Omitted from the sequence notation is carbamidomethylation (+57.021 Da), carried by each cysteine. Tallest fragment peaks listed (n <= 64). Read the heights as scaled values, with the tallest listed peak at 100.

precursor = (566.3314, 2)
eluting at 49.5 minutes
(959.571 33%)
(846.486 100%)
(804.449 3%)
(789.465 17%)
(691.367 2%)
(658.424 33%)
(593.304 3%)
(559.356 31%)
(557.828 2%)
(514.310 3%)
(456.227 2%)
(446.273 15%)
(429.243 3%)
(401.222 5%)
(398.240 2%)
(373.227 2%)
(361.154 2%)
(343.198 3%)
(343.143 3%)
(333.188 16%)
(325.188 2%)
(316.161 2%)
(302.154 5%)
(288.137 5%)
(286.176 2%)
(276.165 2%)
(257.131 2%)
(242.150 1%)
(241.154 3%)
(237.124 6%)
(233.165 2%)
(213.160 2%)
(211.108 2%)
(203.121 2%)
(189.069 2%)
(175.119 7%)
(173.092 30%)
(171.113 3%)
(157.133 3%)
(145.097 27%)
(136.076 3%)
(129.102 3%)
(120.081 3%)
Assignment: TAIGMVLLGTR - near certain, 99%
Modified residues: none | Formula: C49H90N14O14S | Precursor mass error: +0.1 ppm | Bonds covered: 9 of 10 | Measured neutral mass: 1130.648 Da | Order not shown by the fragments: T1-A2
Interpreted peaks: a2 145.10 | internal IG 171.11 | b2 173.09 | y1 175.12 | internal GM 189.07 | internal VL 213.16 | internal AIG 242.15 | y2 276.17 | b3 286.18 | internal GMV 288.14 | internal IGM 302.15 | y3-NH3 316.16 | b4-H2O 325.19 | y3 333.19 | b4 343.20 | internal IGMV 401.22 | y4-NH3 429.24 | y4 446.27 | b5-H2O 456.23 | y5 559.36 | y6 658.42 | y7 789.47 | y8 846.49 | y9 959.57

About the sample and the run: The sample derives from Homo sapiens. Note that fragmentation was by HCD.